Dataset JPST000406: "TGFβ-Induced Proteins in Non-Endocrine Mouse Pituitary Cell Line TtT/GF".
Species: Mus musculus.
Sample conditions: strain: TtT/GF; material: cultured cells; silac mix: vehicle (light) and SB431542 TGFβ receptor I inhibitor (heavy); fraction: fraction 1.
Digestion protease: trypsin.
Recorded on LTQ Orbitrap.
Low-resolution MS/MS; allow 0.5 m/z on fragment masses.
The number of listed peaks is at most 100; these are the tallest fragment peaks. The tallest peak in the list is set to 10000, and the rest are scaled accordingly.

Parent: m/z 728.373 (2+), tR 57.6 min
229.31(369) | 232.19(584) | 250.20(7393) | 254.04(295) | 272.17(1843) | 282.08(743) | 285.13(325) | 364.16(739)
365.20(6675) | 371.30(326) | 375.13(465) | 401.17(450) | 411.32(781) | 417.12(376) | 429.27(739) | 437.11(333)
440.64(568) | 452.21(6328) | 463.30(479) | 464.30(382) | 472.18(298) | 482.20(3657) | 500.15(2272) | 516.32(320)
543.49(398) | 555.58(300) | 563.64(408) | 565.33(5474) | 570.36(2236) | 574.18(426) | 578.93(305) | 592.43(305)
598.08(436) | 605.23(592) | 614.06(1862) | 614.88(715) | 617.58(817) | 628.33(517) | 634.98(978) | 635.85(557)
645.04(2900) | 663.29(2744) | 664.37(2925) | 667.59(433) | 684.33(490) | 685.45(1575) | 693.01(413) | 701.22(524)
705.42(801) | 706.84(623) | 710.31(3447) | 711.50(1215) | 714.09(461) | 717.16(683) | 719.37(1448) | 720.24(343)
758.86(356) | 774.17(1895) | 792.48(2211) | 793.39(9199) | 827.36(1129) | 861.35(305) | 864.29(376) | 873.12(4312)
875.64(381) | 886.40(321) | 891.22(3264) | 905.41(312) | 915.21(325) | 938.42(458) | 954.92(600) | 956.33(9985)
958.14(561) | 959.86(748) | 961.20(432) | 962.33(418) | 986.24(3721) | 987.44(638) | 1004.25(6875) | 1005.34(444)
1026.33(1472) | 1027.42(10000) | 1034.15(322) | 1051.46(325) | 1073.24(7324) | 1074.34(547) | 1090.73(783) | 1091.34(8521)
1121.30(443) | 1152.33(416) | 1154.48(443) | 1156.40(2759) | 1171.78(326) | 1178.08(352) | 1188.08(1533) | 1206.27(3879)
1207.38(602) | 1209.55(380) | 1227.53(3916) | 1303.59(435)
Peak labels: 250.20 y2 +PK(+6.02), 365.20 y3 +D, 452.21 y4 +S, 565.33 y5 +L, 664.37 y6 +V, 793.39 y7 +E, 956.33 y8 +Y, 1027.42 y9 +A, 1156.40 y10 +E, 1227.53 y11 +A, 614.06 y11^2, 429.27 b4, 500.15 b5 +A, 663.29 b6 +Y, 792.48 b7 +E, 891.22 b8 +V, 1004.25 b9 +L, 1091.34 b10 +S, 1206.27 b11 +D, 1303.59 b12 +P, 232.19 y2-H2O, 938.42 y8-H2O, 1209.55 y11-H2O, 282.08 b3-H2O, 482.20 b5-H2O, 645.04 b6-H2O, 774.17 b7-H2O, 272.17 a3, 401.17 a4, 472.18 a5, 719.37 precursor-H2O^2, 1005.34 b9 M+1, 1207.38 b11 M+1
Possible peptides:
1. EVAEAYEVLSDPK(+6.02) (confident, 99%)
Mods: a heavy SILAC label on K13 | Formula: C58[13C]6H100N14O24 | Backbone bonds with an ion: 11 of 12 | Protein: DnaJ homolog subfamily B member 4 (Dnajb4, Q9D832) | Measured neutral mass: 1454.731 Da | Order not shown by the fragments: E1-V2